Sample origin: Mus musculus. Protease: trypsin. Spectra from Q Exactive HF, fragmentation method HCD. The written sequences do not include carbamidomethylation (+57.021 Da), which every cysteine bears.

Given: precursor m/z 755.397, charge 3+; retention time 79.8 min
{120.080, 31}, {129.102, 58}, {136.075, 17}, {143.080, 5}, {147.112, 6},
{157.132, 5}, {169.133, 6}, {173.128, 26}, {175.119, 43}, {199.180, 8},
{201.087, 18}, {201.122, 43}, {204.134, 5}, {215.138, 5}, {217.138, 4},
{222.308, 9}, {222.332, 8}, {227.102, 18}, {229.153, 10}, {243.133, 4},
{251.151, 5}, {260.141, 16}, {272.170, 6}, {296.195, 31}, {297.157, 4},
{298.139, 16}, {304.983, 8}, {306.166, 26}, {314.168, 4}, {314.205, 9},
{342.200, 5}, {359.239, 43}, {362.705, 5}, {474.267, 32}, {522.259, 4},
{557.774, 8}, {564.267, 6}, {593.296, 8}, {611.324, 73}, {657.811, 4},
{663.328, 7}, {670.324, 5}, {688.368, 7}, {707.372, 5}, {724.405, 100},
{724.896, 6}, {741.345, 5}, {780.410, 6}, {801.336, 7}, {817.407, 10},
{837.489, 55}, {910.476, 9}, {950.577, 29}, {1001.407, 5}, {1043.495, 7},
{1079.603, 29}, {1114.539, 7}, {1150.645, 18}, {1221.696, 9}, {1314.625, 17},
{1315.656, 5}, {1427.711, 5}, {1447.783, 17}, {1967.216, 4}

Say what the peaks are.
[(143.080, "internal-AA"), (173.128, "a2"), (175.119, "y1"), (201.087, "internal-EA"), (201.122, "b2"), (215.138, "internal-EL-CO"), (227.102, "internal-EP"), (243.133, "internal-EL"), (251.151, "internal-LH"), (260.141, "internal-MK"), (296.195, "b3-H2O"), (297.157, "y5-H2O++"), (298.139, "internal-PEA"), (306.166, "y5++"), (314.168, "internal-AEL"), (314.205, "b3"), (359.239, "y3"), (362.705, "y6++"), (474.267, "y4"), (522.259, "b9++"), (557.774, "b10++"), (593.296, "b11++"), (611.324, "y5"), (657.811, "b12++"), (688.368, "b6"), (707.372, "y6-NH3"), (724.405, "y6"), (780.410, "y14-NH3++"), (817.407, "b7"), (837.489, "y7"), (910.476, "y16++"), (950.577, "y8"), (1043.495, "b9"), (1079.603, "y9"), (1114.539, "b10"), (1150.645, "y10"), (1221.696, "y11"), (1314.625, "b12"), (1427.711, "b13"), (1447.783, "y13")]

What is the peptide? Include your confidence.
LSIMKDEPEAAELILHDALR
Probability: 99%

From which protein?
Tetratricopeptide repeat protein 19, mitochondrial (Ttc19, Q8CC21), residues 96 to 115.

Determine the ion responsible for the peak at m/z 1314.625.
The peak at m/z 1314.625 is b12: the first 12 residues (LSIMKDEPEAAE), charge 1+.

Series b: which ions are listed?
b2, b3, b6, b7, b9, b10, b11, b12 and b13.